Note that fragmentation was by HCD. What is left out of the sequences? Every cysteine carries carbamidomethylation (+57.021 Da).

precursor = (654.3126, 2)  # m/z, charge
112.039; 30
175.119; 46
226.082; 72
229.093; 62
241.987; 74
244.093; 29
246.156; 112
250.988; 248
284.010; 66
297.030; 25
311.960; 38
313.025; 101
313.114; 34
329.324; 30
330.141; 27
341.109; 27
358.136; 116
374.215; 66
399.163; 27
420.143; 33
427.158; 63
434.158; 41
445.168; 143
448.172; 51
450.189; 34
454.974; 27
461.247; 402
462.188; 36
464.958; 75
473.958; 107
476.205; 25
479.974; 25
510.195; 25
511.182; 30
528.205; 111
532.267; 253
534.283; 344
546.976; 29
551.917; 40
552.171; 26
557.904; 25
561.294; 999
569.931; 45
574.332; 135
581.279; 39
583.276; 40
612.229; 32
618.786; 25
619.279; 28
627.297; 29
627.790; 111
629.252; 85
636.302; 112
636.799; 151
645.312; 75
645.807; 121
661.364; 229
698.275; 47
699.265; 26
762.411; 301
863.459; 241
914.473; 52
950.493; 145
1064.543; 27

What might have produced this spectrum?
(ac)-SNNSTTSISQAR, probability 99%

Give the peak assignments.
  461.247 y4
  762.411 y7
  863.459 y8
  661.364 y6
  950.493 y9
  445.168 b4
  574.332 y5
  645.807 parent-NH3^2
  358.136 b3
  246.156 y2
  528.205 b5-H2O
  629.252 b6-H2O
  645.312 parent-H2O^2
  226.082 b2-H2O
  374.215 y3
  427.158 b4-H2O
  229.093 internal NN
  175.119 y1
  581.279 y11-NH3^2
  244.093 b2
  330.141 a3
  1064.543 y10
  341.109 b3-NH3